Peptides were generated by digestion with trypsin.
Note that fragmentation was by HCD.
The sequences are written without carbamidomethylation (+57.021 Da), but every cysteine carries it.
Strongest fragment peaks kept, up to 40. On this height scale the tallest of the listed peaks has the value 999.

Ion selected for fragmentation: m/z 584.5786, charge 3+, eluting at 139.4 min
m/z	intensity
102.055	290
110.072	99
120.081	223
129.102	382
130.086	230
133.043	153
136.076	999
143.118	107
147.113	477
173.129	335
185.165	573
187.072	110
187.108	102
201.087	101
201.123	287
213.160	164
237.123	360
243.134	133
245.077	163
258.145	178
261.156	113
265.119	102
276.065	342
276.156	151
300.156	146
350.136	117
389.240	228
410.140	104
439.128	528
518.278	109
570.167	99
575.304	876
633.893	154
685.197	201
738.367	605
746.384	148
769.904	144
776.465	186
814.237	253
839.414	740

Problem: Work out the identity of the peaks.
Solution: y1 +K (147.113), y2 +E (276.156), y3 +L (389.240), y4 +E (518.278), y5 +G (575.304), y6 +Y (738.367), y7 +T (839.414), b2 +CD (276.065), b3 +Y (439.128), b4 +M (570.167), b5 +D (685.197), b6 +E (814.237), y1-H2O (129.102), y1-NH3 (130.086), y2-H2O (258.145), a1 (133.043), internal VT-CO (173.129), internal GE (187.072), internal VT (201.123), internal TY-CO (237.123), internal EL (243.134), internal DE (245.077), internal TY (265.119), internal GEL (300.156), internal YGE (350.136), internal DYM (410.140), immonium E (102.055), immonium Y (136.076)

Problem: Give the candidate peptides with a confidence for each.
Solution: CDYMDEVTYGELEK
Assignment confidence: confident, 99%